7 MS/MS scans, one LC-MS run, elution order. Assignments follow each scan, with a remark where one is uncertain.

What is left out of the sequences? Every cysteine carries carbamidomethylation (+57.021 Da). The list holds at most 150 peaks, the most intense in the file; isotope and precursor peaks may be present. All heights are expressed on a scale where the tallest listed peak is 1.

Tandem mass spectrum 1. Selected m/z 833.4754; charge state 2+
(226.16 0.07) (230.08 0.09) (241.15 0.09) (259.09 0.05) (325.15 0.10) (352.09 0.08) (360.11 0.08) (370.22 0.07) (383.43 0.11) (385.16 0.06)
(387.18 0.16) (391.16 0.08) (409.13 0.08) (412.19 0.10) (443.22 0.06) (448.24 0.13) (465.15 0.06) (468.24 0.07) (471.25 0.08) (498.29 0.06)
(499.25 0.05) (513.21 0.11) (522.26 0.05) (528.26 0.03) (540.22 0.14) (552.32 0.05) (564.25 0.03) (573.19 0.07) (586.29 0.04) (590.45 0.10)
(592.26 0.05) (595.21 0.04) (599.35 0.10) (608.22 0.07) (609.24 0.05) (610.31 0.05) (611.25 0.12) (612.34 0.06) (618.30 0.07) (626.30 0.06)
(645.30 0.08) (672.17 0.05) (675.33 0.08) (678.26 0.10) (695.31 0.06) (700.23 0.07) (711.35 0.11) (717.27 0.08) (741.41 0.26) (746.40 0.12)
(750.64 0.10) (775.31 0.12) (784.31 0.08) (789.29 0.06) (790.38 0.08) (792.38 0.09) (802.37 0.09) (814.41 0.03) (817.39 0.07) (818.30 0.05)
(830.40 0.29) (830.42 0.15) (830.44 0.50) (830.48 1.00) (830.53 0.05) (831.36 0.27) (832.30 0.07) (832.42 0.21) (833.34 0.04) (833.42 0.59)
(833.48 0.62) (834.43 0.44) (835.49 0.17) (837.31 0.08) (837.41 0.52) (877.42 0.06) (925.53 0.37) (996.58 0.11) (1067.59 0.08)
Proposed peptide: KEEVLAAPAPIVAETK (90%)
Peak identities: b3+ at 387.18 | y4+ at 448.24 | b4-H2O+ at 468.24 | b5+ at 599.35 | b7+ at 741.41 | y9+ at 925.53 | y10+ at 996.58 | y11+ at 1067.59

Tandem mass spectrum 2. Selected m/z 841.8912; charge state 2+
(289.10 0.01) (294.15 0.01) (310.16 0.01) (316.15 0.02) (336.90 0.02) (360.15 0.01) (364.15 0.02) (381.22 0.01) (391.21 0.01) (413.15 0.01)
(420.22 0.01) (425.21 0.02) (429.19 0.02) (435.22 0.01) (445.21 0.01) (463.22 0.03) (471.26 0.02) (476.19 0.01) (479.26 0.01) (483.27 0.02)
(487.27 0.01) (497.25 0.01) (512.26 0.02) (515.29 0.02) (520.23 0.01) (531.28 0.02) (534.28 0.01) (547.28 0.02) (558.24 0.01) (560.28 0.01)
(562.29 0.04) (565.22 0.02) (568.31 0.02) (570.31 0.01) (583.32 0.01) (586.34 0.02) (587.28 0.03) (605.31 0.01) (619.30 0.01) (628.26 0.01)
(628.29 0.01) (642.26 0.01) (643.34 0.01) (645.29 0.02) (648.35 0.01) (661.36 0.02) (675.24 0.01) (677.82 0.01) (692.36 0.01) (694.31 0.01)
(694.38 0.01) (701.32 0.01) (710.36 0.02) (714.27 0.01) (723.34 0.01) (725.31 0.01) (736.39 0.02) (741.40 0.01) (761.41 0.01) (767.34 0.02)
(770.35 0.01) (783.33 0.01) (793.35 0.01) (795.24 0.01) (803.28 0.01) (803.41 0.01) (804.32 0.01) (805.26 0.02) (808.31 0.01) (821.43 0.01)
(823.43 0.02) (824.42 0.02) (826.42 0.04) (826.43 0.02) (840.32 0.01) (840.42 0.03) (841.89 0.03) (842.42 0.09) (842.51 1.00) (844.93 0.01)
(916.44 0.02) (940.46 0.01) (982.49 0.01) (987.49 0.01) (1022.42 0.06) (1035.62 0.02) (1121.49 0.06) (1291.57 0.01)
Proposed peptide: VESFVVNDSSDEIDK (90%)
Peak identities: b3+ at 316.15 | int ESF at 364.15 | b4-H2O+ at 445.21 | b4+ at 463.22 | b5+ at 562.29 | y5+ at 619.30 | b6+ at 661.36 | p++ at 841.89 | y10+ at 1121.49

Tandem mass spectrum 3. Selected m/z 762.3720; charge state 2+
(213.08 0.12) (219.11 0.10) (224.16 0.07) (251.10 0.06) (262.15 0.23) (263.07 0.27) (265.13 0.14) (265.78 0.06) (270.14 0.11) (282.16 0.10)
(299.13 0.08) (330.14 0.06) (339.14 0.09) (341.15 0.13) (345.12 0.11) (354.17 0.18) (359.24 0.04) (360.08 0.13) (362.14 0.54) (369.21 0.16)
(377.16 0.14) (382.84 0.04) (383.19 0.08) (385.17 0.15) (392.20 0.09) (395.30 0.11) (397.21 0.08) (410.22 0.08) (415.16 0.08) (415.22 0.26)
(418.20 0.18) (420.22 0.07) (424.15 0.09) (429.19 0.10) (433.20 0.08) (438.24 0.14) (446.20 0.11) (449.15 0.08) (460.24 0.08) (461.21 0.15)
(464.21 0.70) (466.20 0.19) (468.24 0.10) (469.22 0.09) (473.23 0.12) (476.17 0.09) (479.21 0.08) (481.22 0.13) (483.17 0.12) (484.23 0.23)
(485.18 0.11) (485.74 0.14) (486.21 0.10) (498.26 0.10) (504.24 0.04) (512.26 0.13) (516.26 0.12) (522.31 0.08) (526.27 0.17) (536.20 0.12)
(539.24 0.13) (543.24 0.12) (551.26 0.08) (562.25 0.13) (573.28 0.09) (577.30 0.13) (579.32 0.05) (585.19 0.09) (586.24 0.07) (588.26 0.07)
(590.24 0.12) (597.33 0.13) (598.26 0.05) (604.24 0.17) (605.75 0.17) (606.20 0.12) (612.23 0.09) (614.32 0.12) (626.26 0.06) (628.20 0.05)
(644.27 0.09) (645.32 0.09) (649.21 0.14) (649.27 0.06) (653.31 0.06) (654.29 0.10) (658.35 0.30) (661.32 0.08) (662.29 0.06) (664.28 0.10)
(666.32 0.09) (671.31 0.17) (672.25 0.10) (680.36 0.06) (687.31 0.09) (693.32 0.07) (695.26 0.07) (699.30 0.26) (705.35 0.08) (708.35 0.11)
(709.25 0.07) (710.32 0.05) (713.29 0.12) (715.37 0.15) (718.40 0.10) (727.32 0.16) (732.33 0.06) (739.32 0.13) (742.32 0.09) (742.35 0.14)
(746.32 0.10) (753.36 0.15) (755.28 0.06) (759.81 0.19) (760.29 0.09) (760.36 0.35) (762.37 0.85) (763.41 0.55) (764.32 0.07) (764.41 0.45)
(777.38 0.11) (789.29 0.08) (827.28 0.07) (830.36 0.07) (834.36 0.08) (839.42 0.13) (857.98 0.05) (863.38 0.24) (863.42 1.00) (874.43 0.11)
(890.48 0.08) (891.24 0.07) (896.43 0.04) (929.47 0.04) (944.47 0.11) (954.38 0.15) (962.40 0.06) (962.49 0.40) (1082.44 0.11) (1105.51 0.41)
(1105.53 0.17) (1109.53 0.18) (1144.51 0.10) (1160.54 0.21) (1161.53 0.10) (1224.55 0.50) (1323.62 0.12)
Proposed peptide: TVVDM[+15.9949]VTGQLSDSR (99%)
Peak identities: y2+ at 262.15 | int VDM[+15.9949] at 362.14 | b4-H2O+ at 397.21 | b4+ at 415.22 | y4-H2O+ at 446.20 | int VVDM[+15.9949] at 461.21 | y4+ at 464.21 | y9-NH3++ at 473.23 | b5+ at 562.25 | y5+ at 577.30 | y12-H2O++ at 653.31 | b6+ at 661.32 | y6+ at 705.35 | y8+ at 863.42 | y9-H2O+ at 944.47 | y9+ at 962.49 | y10+ at 1109.53 | y11+ at 1224.55 | y12+ at 1323.62

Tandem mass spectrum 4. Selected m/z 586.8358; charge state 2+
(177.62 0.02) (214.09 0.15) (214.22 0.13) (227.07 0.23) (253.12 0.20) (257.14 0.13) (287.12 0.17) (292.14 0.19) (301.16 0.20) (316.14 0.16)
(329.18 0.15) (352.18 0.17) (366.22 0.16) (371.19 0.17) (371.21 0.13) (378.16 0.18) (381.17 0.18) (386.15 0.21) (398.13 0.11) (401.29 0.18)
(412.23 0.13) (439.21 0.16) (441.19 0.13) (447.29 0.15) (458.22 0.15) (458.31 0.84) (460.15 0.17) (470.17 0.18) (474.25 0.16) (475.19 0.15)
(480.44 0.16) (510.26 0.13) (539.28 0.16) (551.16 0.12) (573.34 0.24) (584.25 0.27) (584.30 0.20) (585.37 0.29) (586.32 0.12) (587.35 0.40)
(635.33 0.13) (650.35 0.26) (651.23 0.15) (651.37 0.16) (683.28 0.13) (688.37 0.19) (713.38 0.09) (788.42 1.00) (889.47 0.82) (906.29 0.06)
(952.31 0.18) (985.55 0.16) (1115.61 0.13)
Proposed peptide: GIITGSADGLLR (90%)
Peak identities: y3+ at 401.29 | y4+ at 458.31 | y5+ at 573.34 | y8+ at 788.42 | y9+ at 889.47

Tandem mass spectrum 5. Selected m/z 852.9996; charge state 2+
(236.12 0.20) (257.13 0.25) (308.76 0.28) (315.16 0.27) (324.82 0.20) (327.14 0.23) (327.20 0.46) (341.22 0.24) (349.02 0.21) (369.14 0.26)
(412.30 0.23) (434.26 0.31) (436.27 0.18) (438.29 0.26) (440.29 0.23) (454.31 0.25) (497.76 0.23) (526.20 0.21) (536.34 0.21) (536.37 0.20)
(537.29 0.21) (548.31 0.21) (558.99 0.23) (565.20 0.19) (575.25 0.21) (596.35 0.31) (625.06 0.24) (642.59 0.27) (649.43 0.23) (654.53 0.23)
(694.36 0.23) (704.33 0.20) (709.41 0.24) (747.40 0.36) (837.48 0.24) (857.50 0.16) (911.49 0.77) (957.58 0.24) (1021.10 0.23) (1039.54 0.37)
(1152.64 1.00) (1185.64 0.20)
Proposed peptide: VINLILQYLSNSISK (70%) or VINLLLQYLSNSISK (30%)
Peak identities for the first candidate: b3+ at 327.20 | int INL at 341.22 | a4+ at 412.30 | y4+ at 434.26 | b4+ at 440.29 | int INLI at 454.31 | b5-NH3+ at 536.34 | y5+ at 548.31 | b6-NH3+ at 649.43 | y8+ at 911.49 | b8+ at 957.58 | y9+ at 1039.54 | y10+ at 1152.64

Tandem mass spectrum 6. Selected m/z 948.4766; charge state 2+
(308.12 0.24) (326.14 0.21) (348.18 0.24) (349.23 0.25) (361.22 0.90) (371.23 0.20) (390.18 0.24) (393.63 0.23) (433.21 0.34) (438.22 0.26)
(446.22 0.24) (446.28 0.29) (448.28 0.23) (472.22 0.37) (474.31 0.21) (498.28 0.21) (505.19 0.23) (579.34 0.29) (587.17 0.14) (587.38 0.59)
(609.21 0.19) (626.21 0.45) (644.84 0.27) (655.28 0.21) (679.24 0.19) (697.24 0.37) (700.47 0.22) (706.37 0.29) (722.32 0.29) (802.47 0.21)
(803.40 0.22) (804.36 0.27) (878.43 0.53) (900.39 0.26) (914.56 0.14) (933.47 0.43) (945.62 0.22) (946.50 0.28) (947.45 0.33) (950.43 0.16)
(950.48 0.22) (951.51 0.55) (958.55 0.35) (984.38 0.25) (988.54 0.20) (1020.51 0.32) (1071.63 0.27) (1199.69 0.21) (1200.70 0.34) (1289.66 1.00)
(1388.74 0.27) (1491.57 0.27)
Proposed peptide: SEDM[+15.9949]FAQIEEIIISVR (99%)
Peak identities: y3+ at 361.22 | y4+ at 474.31 | y5+ at 587.38 | b5+ at 626.21 | b6-H2O+ at 679.24 | b6+ at 697.24 | y6+ at 700.47 | y8+ at 958.55 | y9+ at 1071.63 | y10+ at 1199.69

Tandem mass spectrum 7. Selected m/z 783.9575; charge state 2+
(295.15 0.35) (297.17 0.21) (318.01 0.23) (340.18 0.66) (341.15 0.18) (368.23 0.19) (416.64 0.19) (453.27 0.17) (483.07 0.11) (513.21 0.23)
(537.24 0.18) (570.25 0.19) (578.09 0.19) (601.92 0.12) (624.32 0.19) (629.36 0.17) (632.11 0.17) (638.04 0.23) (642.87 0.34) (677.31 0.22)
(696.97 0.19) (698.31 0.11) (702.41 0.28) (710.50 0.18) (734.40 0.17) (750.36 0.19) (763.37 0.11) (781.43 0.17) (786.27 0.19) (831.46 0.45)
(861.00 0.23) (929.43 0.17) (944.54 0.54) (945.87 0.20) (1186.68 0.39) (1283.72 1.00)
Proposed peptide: GILPEILEELLTAR (90%)
Peak identities: int LPE at 340.18 | int ILPE at 453.27 | y6+ at 702.41 | y7+ at 831.46 | y8+ at 944.54 | y11+ at 1283.72

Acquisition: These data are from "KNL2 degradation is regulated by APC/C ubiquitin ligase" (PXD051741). Sample organism: Arabidopsis thaliana. The sample: extract: IgG bead affinity purification, in-gel tryptic digest. The protein sample was treated with trypsin for digestion. Instrument: maXis.